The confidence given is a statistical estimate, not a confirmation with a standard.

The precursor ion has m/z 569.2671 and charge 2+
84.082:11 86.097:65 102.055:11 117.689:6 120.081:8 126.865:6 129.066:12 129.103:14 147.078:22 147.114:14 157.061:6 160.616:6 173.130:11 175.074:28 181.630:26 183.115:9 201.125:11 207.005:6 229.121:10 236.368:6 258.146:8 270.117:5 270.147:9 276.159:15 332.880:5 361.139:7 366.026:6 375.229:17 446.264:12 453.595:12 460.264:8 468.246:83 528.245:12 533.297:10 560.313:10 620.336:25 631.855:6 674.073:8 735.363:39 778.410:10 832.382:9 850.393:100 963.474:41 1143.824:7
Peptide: SSLDDSSAVEK
Est. probability: 0.99
Formula: C45H76N12O22; Monoisotopic mass: 1136.5197 Da; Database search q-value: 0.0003
Fragment matches: 147.114 is y1 | 276.159 is y2 | 375.229 is y3 | 446.264 is y4 | 533.297 is y5 | 620.336 is y6 | 735.363 is y7 | 850.393 is y8 | 963.474 is y9 | 175.074 is b2 | 129.103 is y1-18 | 258.146 is y2-18 | 832.382 is y8-18 | 157.061 is b2-18 | 270.147 is b3-18 | 147.078 is a2 | 173.130 is int SL-28 | 183.115 is int SL-18 | 201.125 is int SL | 229.121 is int LD | 361.139 is int DSSA | 84.082 is K-17 immonium | 86.097 is L/I immonium | 102.055 is E immonium

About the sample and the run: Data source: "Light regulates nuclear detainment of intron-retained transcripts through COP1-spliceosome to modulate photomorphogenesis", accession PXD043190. In terms of species, the sample is from Arabidopsis thaliana. The protease used was trypsin. Setup: Orbitrap Fusion, HCD.